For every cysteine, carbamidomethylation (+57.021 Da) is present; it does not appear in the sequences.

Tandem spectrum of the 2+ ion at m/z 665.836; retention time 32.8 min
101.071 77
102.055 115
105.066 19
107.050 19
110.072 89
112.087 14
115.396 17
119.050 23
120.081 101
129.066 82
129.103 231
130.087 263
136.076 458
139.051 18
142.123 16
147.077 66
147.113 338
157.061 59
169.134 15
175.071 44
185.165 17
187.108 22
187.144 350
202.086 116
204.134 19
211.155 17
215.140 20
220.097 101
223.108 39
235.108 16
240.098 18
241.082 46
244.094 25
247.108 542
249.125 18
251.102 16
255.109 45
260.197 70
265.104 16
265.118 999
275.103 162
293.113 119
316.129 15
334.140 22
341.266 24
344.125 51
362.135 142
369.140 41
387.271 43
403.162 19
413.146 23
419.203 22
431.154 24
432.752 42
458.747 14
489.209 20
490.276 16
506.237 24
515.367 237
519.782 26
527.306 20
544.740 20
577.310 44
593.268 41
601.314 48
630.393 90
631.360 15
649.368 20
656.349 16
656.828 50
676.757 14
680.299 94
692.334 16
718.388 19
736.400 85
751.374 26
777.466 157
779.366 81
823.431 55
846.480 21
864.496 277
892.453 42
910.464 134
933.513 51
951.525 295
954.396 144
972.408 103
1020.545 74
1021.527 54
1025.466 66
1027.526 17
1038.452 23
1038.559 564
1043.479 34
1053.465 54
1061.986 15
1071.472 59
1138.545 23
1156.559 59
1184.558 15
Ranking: {"EYSSSFDRVIK": "confident"}
Modified residues: none
Formula: C59H91N15O20
Theoretical neutral mass: 1329.6565 Da
Share of listed intensity explained: 66%
Bond coverage: 10 of 10
Stretches of unproven order: none
Matched peaks:
102.06 → a_1
112.09 → immonium R-NH3
120.08 → immonium F
129.10 → y_1-H2O
130.09 → y_1-NH3
136.08 → immonium Y
147.08 → int(SS-CO)
147.11 → y_1
157.06 → int(SS-H2O)
175.07 → int(SS)
223.11 → int(YS-CO)
235.11 → int(SF)
251.10 → int(YS)
260.20 → y_2
265.12 → a_2
275.10 → b_2-H2O
293.11 → b_2
362.14 → b_3-H2O
419.20 → int(FDR)
432.75 → y_7 2+
506.24 → int(SFDR)
515.37 → y_4
519.78 → y_9 2+
601.31 → y_10 2+
630.39 → y_5
656.83 → precursor-H2O 2+
777.47 → y_6
846.48 → y_7-H2O
864.50 → y_7
933.51 → y_8-H2O
951.53 → y_8
954.40 → b_8-H2O
972.41 → b_8
1020.55 → y_9-H2O
1021.53 → y_9-NH3
1038.56 → y_9
1043.48 → a_9
1053.47 → b_9-H2O
1071.47 → b_9
1156.56 → a_10
1184.56 → b_10

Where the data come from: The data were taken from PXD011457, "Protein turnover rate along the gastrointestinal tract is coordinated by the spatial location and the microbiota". Taxonomy: Mus musculus. Experimental condition: fraction: SAX fraction pH 3. Digestion enzyme: trypsin. Fragmentation = HCD.